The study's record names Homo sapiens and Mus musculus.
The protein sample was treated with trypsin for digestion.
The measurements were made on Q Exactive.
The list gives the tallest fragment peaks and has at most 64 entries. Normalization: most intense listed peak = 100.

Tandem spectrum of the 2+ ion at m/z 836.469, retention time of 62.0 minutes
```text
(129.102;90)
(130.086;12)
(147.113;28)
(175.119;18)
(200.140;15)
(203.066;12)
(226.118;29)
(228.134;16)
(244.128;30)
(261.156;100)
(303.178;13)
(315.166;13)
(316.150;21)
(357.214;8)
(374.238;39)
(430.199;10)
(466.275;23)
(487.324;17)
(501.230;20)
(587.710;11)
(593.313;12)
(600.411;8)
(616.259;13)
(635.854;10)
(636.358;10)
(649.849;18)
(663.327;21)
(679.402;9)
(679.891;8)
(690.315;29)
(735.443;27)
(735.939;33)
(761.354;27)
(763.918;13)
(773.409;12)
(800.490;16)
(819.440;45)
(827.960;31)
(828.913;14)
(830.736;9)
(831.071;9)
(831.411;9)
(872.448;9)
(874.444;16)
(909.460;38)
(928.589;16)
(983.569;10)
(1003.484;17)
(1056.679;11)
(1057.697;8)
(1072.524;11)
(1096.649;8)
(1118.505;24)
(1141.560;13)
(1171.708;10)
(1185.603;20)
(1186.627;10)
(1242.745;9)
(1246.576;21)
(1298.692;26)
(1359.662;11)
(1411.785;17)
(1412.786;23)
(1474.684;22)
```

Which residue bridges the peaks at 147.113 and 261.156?
Gap: 114.043 | Match: asparagine (N) | Residue mass: 114.043

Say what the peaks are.
m/z 147.113: y1+ +K
m/z 261.156: y2+ +N
m/z 374.238: y3+ +I
m/z 487.324: y4+ +L
m/z 600.411: y5+ +I
m/z 800.490: y7+ +AE
m/z 928.589: y8+ +K
m/z 1056.679: y9+ +K
m/z 1171.708: y10+ +D
m/z 1242.745: y11+ +A
m/z 735.443: y13++ +LN
m/z 203.066: b2+ +SD
m/z 316.150: b3+ +L
m/z 430.199: b4+ +N
m/z 501.230: b5+ +A
m/z 616.259: b6+ +D
m/z 872.448: b8+ +KK
m/z 1072.524: b10+ +AE
m/z 1185.603: b11+ +I
m/z 593.313: b11++
m/z 1298.692: b12+ +L
m/z 649.849: b12++
m/z 1411.785: b13+ +I
m/z 129.102: y1-H2O+
m/z 130.086: y1-NH3+
m/z 244.128: y2-NH3+
m/z 357.214: y3-NH3+
m/z 827.960: parent-NH3++
m/z 228.134: int(LN)
m/z 735.939: y13++ isotope
m/z 1412.786: b13+ isotope

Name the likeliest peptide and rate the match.
* SDLNADKKAEILINK (99%)
Another precursor seems to contribute: AKDLQDELAGNSEQR, charge 2, m/z 837.41; its peaks: y1+ 175.119, b2+ 200.140, y2+ 303.178, b3+ 315.166, y6+ 690.315, y7+ 761.354, y8+ 874.444, y9+ 1003.484, y10+ 1118.505, y13+ 1474.684